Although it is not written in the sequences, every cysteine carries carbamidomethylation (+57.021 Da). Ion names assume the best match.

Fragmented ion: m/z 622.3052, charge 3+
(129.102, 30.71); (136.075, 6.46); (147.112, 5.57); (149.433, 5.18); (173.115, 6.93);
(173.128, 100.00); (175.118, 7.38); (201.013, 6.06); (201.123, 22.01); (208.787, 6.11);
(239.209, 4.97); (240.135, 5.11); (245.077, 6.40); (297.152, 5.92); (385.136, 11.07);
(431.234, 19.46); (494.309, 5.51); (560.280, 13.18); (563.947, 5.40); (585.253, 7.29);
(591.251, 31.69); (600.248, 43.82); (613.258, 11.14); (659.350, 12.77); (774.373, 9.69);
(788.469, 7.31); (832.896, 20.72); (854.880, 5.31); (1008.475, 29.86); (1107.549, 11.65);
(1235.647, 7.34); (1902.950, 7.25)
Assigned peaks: 173.128 -> a_2, 1008.475 -> y_9, 201.123 -> b_2, 832.896 -> y_15²⁺, 431.234 -> y_4, 560.280 -> y_5, 659.350 -> y_6, 1107.549 -> y_10, 613.258 -> b_6-NH3, 774.373 -> y_7, 175.118 -> y_1, 1235.647 -> y_11, 245.077 -> int(DE)
Best candidate: SLDEGQKVSFDVEQGAR
Reliability: secure, 99%
Theoretical neutral mass: 1863.8963 Da; Matched intensity: 57%; Cleavages seen: 9 of 16; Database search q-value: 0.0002; From protein: Cold shock protein CspC (cspC, P39158); Taxon: Bacillus subtilis; Order not fixed by the main ion series: S1-L2, D3-Q6, S9-F10, Q14-A16

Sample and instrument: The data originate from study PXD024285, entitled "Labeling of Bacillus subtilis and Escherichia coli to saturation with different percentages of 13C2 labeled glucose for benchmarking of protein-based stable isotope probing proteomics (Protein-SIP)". The study covers Escherichia coli and Bacillus subtilis subsp. subtilis 6051-HGW. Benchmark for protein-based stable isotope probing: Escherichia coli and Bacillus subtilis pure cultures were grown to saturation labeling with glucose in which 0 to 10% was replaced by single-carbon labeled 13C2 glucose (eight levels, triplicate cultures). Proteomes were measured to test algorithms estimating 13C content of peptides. Sample details: strain: ATCC 6051; material: cells; medium: Bacillus minimal medium with glucose; treatment: glucose-2-13C labeling; dose: 0% 13C2 glucose (natural abundance). Digestion enzyme: trypsin. The mass spectrometer used was Q Exactive Plus, with HCD as the fragmentation method.